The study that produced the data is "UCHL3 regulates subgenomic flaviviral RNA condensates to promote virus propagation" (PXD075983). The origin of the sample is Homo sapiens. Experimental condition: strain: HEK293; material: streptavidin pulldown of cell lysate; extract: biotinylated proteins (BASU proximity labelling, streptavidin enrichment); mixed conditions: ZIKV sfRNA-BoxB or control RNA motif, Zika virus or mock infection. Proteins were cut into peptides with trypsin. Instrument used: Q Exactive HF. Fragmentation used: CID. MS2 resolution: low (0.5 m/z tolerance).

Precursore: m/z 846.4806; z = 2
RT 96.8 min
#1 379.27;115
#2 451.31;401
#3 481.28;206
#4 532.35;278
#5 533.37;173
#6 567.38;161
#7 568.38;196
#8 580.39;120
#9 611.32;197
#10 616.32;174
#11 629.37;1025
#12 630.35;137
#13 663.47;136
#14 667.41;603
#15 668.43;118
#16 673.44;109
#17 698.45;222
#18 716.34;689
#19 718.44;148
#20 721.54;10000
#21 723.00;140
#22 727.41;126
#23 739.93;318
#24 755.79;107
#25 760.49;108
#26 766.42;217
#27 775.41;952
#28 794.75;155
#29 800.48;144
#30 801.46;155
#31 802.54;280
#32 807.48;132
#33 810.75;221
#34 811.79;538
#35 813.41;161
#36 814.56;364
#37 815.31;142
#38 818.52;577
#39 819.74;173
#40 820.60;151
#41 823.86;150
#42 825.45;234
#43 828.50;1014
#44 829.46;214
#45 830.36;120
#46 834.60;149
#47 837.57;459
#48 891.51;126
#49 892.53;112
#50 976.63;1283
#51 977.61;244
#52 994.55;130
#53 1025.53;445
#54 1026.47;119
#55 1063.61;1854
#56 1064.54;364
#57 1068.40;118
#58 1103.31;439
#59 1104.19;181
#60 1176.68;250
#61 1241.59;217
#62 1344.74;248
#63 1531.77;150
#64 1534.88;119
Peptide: YSPPAISPLVSEK(+304.21) (99%)
Elemental formula: C72[13C]7H127N15[15N]2O23; Error: +0.0 ppm; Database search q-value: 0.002; From protein: Ubiquitin carboxyl-terminal hydrolase 10 (USP10, Q14694); Protein's organism: Homo sapiens; Neutral mass: 1690.947 Da; Order taken from the database: Y1-S2, P4-A5
Fragment matches:
721.54 → y11^2+
1063.61 → y7
976.63 → y6
629.37 → b6
716.34 → b7
667.41 → y3
837.57 → p-H2O^2+
1025.53 → b10
451.31 → y1
1064.54 → y7 M+1
532.35 → y7^2+
1176.68 → y8
1344.74 → y10
977.61 → y6 M+1
698.45 → b7-H2O
1241.59 → b12
766.42 → y4
813.41 → b8
630.35 → b6 M+1
580.39 → y2
1026.47 → b10 M+1
668.43 → y3 M+1